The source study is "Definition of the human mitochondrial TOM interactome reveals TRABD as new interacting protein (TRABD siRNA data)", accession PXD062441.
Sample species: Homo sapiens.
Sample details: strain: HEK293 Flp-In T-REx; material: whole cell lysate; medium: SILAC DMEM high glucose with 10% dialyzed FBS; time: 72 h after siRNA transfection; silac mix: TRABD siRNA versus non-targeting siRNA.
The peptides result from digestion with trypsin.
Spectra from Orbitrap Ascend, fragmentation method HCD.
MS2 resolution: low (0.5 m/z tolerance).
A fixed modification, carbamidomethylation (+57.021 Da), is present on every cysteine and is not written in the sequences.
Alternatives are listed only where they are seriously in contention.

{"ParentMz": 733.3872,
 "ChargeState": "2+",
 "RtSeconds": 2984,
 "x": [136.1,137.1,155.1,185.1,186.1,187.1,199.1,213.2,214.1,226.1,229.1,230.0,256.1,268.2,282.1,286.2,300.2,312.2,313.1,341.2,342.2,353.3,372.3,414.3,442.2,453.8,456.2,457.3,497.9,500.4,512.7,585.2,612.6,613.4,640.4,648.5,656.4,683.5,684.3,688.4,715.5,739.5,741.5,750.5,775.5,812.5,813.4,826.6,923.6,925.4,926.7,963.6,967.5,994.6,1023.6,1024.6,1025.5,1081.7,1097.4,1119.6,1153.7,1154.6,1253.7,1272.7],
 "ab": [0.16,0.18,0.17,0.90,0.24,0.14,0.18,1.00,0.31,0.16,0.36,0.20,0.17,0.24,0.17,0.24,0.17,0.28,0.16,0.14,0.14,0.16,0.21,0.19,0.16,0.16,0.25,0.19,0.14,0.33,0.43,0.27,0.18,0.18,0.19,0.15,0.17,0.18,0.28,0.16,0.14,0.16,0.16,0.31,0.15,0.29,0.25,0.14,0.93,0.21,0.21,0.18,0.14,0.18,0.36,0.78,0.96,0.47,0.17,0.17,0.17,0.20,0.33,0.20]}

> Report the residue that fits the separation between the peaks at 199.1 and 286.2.
A difference of 87.1 is observed; it matches serine (S), residue mass 87.0.

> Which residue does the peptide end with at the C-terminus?
R, arginine.

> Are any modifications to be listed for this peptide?
Yes. Mods: a heavy SILAC label on R14.

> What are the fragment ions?
* 185.1 = y1
* 199.1 = b2
* 268.2 = b3-H2O
* 282.1 = y2
* 286.2 = b3
* 442.2 = y3
* 497.9 = y9^2
* 640.4 = b7
* 826.6 = y7
* 923.6 = y8
* 994.6 = y9
* 1024.6 = b11
* 1081.7 = y10

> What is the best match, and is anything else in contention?
TPSVSAPLALSCPR[Label:13C(6)15N(4)] [0.99]

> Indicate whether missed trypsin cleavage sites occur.
Missed cleavages: none.

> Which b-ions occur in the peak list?
b2, b3, b7 and b11.

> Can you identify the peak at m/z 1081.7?
The annotation at m/z 1081.7 is y10, which stands for the last 10 residues (SAPLALSCPR), charge 1+.